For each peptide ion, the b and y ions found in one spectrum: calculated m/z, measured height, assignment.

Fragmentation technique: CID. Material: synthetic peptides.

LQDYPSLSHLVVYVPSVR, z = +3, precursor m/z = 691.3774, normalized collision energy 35
242.150 Th / 6 b2
357.177 Th / 5 b3
458.272 Th / 13 y4
520.240 Th / 5 b4
521.254 Th / 3 b9^2
557.341 Th / 5 y5
577.796 Th / 5 b10^2
584.846 Th / 1 y10^2
627.330 Th / 9 b11^2
628.362 Th / 4 y11^2
676.864 Th / 6 b12^2
720.404 Th / 11 y6
758.396 Th / 4 b13^2
776.946 Th / 45 y14^2
807.930 Th / 6 b14^2
819.472 Th / 13 y7
858.478 Th / 17 y15^2
915.991 Th / 100 y16^2
918.541 Th / 7 y8
980.020 Th / 2 y17^2

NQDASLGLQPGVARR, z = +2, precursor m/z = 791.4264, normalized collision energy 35
243.109 Th / 1 b2
358.136 Th / 2 b3
429.173 Th / 1 b4
477.286 Th / 3 y9^2
501.326 Th / 1 y4
516.205 Th / 2 b5
533.828 Th / 2 y10^2
558.347 Th / 1 y5
577.344 Th / 7 y11^2
612.862 Th / 100 y12^2
629.289 Th / 2 b6
655.400 Th / 9 y6
670.376 Th / 12 y13^2
686.310 Th / 2 b7
704.371 Th / 1 b14^2
734.405 Th / 4 y14^2
783.458 Th / 59 y7
799.394 Th / 1 b8
896.542 Th / 2 y8
927.453 Th / 3 b9
953.564 Th / 3 y9
1066.648 Th / 1 y10
1339.744 Th / 1 y13
1407.734 Th / 6 b14

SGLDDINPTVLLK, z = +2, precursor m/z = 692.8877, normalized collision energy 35
258.145 Th / 4 b3
260.197 Th / 5 y2
373.172 Th / 38 b4
472.349 Th / 5 y4
488.199 Th / 19 b5
573.397 Th / 9 y5
601.283 Th / 33 b6
620.861 Th / 12 y11^2
649.372 Th / 1 y12^2
670.450 Th / 66 y6
715.326 Th / 14 b7
784.493 Th / 100 y7
812.378 Th / 1 b8
897.577 Th / 32 y8
913.426 Th / 3 b9
1012.604 Th / 52 y9
1125.579 Th / 8 b11
1127.631 Th / 34 y10
1238.663 Th / 16 b12
1240.715 Th / 1 y11

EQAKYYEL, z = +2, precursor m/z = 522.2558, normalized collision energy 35
258.108 Th / 9 b2
261.145 Th / 40 y2
392.187 Th / 9 b6^2
424.208 Th / 23 y3
457.241 Th / 63 b4
457.735 Th / 3 y7^2
587.271 Th / 100 y4
715.366 Th / 40 y5
783.367 Th / 11 b6
786.403 Th / 49 y6
912.410 Th / 29 b7

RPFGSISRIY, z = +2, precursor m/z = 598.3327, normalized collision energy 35
182.081 Th / 3 y1
254.161 Th / 4 b2
295.165 Th / 4 y2
373.203 Th / 3 b7^2
401.230 Th / 3 b3
451.266 Th / 100 y3
458.251 Th / 1 b4
471.756 Th / 2 y8^2
507.796 Th / 46 b9^2
520.282 Th / 8 y9^2
538.298 Th / 3 y4
545.283 Th / 5 b5
651.382 Th / 3 y5
658.367 Th / 12 b6
738.414 Th / 2 y6
745.399 Th / 10 b7
795.436 Th / 11 y7
901.500 Th / 2 b8
942.504 Th / 9 y8
1014.584 Th / 3 b9
1039.557 Th / 45 y9

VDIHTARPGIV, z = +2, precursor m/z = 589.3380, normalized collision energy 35
215.103 Th / 3 b2
328.187 Th / 1 b3
357.219 Th / 1 y7^2
385.245 Th / 27 y4
397.219 Th / 3 b7^2
425.748 Th / 73 y8^2
465.246 Th / 24 b4
482.290 Th / 100 y9^2
530.799 Th / 77 b10^2
539.804 Th / 23 y10^2
541.346 Th / 17 y5
566.293 Th / 23 b5
612.383 Th / 34 y6
637.330 Th / 4 b6
713.430 Th / 83 y7
793.432 Th / 40 b7
850.489 Th / 19 y8
947.506 Th / 1 b9
963.573 Th / 6 y9